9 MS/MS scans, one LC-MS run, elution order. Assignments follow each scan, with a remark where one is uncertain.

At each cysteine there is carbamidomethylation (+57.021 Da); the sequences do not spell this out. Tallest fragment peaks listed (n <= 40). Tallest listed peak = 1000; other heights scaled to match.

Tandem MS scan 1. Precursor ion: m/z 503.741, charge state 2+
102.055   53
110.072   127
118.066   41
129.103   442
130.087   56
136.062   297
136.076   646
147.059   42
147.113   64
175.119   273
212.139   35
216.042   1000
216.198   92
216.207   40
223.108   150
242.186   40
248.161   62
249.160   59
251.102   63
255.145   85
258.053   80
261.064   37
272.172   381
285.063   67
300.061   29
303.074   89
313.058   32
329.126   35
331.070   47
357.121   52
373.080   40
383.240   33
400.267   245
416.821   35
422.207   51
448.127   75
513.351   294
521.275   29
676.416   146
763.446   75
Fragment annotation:
ion	m/z
y1 +R	175.119
y2 +P	272.172
y3 +K	400.267
y4 +L	513.351
y5 +Y	676.416
y6 +S	763.446
b2 +Y(+79.97)S	331.070
y2-NH3	255.145
y3-NH3	383.240
b2-H2O	313.058
a1	216.042
a2	303.074
internal-SY-CO	223.108
internal-LK	242.186
internal-SY	251.102
Imm-Y	136.076
Peptide matches:
#1 Y(+79.97)SYLKPR (0.98)
Modifications: phosphorylation on Y1
Order not fixed by the main ion series: none

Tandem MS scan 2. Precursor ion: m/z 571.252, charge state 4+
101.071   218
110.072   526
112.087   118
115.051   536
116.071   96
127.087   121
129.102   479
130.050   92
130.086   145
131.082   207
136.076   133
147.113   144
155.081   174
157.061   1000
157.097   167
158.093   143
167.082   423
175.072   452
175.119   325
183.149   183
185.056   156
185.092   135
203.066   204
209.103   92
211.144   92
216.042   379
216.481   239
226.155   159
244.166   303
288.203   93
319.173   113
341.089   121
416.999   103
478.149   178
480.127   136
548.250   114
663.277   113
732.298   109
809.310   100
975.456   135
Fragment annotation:
ion	m/z
y1 +K	147.113
y2 +P	244.166
y5 +CGS	548.250
y6 +D	663.277
y9 +PSK	975.456
b2 +SD	203.066
y1-H2O	129.102
y1-NH3	130.086
y2-H2O	226.155
y3-H2O^2	157.097
b2-H2O	185.056
a2	175.072
internal-PY(+79.97)H	478.149
Imm-H	110.072
Imm-Y	136.076
Imm-Y(ph)	216.042
Peptide matches:
#1 SDPY(+79.97)HATTGPLSPSKDCGSPK (0.30)
#2 SDPYHATTGPLS(+79.97)PSKDCGSPK (0.30)
#3 SDPYHAT(+79.97)TGPLSPSKDCGSPK (0.10)
#4 SDPYHATT(+79.97)GPLSPSKDCGSPK (0.10)
The site of the modification is ambiguous.

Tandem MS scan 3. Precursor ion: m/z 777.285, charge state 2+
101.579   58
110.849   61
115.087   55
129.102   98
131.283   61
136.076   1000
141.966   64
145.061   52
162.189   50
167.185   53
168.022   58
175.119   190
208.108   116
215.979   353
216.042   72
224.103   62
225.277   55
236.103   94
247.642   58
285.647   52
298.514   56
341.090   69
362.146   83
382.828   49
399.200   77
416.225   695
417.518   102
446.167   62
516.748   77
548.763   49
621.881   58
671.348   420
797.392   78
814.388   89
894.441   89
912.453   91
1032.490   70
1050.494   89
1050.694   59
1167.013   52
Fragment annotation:
ion	m/z
y1 +R	175.119
y4 +PGS	416.225
y7 +PGT	671.348
y10 +PGS	912.453
b2 +SG	145.061
y4-NH3	399.200
y9-H2O	797.392
y10-H2O	894.441
Imm-Y	136.076
Peptide matches:
#1 SGYS(+79.97)S(+79.97)PGSPGTPGSR (0.50)
#2 SGY(+79.97)SS(+79.97)PGSPGTPGSR (0.25)
#3 SGYSS(+79.97)PGS(+79.97)PGTPGSR (0.05)
The site of the modification is ambiguous.

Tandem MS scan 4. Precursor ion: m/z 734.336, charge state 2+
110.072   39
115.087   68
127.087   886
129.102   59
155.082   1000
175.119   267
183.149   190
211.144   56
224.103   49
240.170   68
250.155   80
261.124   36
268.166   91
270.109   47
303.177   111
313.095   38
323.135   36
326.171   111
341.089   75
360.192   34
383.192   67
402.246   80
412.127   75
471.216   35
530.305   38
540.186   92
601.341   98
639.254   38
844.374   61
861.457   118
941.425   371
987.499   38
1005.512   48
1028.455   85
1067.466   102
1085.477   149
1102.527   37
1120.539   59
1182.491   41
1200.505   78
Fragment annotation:
ion	m/z
y1 +R	175.119
y2 +Q	303.177
y3 +V	402.246
y4 +Q	530.305
y5 +A	601.341
y6 +Y(+79.97)	844.374
y7 +P	941.425
y7^2	471.216
y8 +S	1028.455
y9 +G	1085.477
y10 +D	1200.505
b2 +GP	155.082
b3 +L	268.166
b4 +D	383.192
y9-H2O	1067.466
y10-H2O	1182.491
b3-H2O	250.155
a2	127.087
a3	240.170
internal-PL-CO	183.149
internal-PL	211.144
internal-PY(+79.97)-CO	313.095
internal-PLD	326.171
internal-PY(+79.97)	341.089
internal-PY(+79.97)A	412.127
internal-PY(+79.97)AQ	540.186
internal-PY(+79.97)AQV	639.254
Peptide matches:
#1 GPLDGSPY(+79.97)AQVQR (0.99)
Modifications: phosphorylation on Y8
Order not fixed by the main ion series: G1-P2

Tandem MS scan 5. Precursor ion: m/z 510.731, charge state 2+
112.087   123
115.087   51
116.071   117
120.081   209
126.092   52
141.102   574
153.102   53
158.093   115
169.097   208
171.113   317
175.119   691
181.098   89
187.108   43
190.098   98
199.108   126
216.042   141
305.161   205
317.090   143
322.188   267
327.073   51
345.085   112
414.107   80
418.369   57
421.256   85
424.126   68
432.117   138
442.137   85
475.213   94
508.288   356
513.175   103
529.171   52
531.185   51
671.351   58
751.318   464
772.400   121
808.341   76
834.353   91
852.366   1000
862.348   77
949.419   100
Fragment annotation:
ion	m/z
y1 +R	175.119
y2 +F	322.188
y3 +V	421.256
y4 +S	508.288
y5 +Y(+79.97)	751.318
y6 +T	852.366
y7 +P	949.419
y7^2	475.213
b2 +AP	169.097
b4 +TY(+79.97)	513.175
y1-NH3	158.093
y2-NH3	305.161
y6-H2O	834.353
a2	141.102
internal-PT-CO	171.113
internal-PT-H2O	181.098
internal-SV	187.108
internal-PT	199.108
internal-TY(+79.97)-CO	317.090
internal-TY(+79.97)-H2O	327.073
internal-TY(+79.97)	345.085
internal-TY(+79.97)S-H2O	414.107
internal-PTY(+79.97)-H2O	424.126
internal-TY(+79.97)S	432.117
internal-PTY(+79.97)	442.137
internal-PTY(+79.97)S	529.171
internal-TY(+79.97)SV	531.185
Imm-R-NH3	112.087
Imm-F	120.081
Imm-Y(ph)	216.042
Peptide matches:
#1 APTY(+79.97)SVFR (0.99)
Modifications: phosphorylation on Y4
Order not fixed by the main ion series: none

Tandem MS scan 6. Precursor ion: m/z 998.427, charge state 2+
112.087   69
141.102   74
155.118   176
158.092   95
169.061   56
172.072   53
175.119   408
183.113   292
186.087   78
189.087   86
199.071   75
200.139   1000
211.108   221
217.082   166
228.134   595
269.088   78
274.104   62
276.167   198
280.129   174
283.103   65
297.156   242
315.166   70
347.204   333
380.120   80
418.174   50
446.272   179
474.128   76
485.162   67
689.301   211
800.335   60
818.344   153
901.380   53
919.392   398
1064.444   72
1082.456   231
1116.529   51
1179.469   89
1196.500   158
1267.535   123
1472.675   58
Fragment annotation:
ion	m/z
y1 +R	175.119
y2 +T	276.167
y3 +A	347.204
y4 +V	446.272
y5 +Y(+79.97)	689.301
y6 +E	818.344
y7 +T	919.392
y8 +Y	1082.456
y9 +N	1196.500
y10 +A	1267.535
b2 +NL	228.134
b3 +S	315.166
y1-NH3	158.092
y6-H2O	800.335
y7-H2O	901.380
y8-H2O	1064.444
y9-NH3	1179.469
b2-NH3	211.108
b3-H2O	297.156
a2	200.139
internal-GN	172.072
internal-NA	186.087
internal-SE-CO	189.087
internal-SE-H2O	199.071
internal-SE	217.082
internal-SEG	274.104
internal-TEY(+79.97)	474.128
Imm-R-NH3	112.087
Peptide matches:
#1 NLSEGNNANYTEY(+79.97)VATR (0.99)
Modifications: phosphorylation on Y13
Order not fixed by the main ion series: N1-L2, E4-N7

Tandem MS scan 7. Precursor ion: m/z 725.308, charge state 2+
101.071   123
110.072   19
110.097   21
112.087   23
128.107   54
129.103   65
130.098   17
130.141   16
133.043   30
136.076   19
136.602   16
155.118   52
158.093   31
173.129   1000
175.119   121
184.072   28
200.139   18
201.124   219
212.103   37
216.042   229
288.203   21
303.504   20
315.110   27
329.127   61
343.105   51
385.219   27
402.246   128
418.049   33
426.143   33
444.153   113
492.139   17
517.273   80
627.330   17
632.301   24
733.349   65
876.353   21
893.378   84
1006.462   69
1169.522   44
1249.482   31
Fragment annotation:
ion	m/z
y1 +R	175.119
y2 +L	288.203
y3 +N	402.246
y4 +D	517.273
y5 +D	632.301
y6 +T	733.349
y7 +C	893.378
y8 +L	1006.462
y9 +Y(+79.97)	1249.482
b2 +TV	201.124
b3 +Y(+79.97)	444.153
y1-NH3	158.093
y3-NH3	385.219
y7-NH3	876.353
b3-H2O	426.143
a2	173.129
internal-VY(+79.97)-CO	315.110
internal-VY(+79.97)	343.105
internal-CTDD	492.139
Imm-R-NH3	112.087
Imm-C(cam)	133.043
Imm-Y	136.076
Imm-Y(ph)	216.042
Peptide matches:
#1 TVY(+79.97)LCTDDNLR (0.99)
Modifications: phosphorylation on Y3
Order not fixed by the main ion series: T1-V2

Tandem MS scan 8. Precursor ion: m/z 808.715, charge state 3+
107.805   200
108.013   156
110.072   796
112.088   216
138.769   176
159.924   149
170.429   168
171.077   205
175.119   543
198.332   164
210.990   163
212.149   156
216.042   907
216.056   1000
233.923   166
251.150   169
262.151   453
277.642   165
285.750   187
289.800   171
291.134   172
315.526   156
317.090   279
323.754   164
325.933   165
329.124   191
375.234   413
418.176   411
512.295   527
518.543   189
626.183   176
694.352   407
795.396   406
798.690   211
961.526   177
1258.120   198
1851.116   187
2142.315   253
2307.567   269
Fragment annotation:
ion	m/z
y1 +R	175.119
y2 +S	262.151
y3 +L	375.234
y4 +H	512.295
b6	694.352
b7 +T	795.396
Imm-H	110.072
Imm-R-NH3	112.088
Imm-Y(ph)	216.042
Peptide matches:
#1 VPRPEDTLTY(+79.97)ADLDM(+15.99)VHLSR (0.60)
#2 VPRPEDTLT(+79.97)YADLDM(+15.99)VHLSR (0.25)
The site of the modification is ambiguous.

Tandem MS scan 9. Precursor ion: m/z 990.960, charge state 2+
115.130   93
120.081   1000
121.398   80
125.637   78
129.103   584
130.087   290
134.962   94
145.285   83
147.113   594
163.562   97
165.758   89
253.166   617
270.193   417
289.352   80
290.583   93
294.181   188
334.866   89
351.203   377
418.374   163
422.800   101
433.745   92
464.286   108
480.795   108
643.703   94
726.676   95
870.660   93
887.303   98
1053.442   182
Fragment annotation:
ion	m/z
y1 +K	147.113
y2 +F	294.181
y3 +G	351.203
y4 +I	464.286
b2 +IR	270.193
b8	1053.442
y1-H2O	129.103
y1-NH3	130.087
b2-NH3	253.166
Imm-F	120.081
Peptide matches:
#1 IRPGEY(+79.97)EQFESTIGFK (0.85)
Modifications: phosphorylation on Y6
Order not fixed by the main ion series: I1-R2, P3-Q8, F9-T12

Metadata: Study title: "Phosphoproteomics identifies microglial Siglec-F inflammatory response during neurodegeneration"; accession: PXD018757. Organism(s): Mus musculus. Experimental condition: method: TMT labelled, phosphopeptide enrichment, LC-MS/MS; extract: phosphotyrosine enrichment. Proteins were digested with trypsin. Peptide fragmentation: HCD.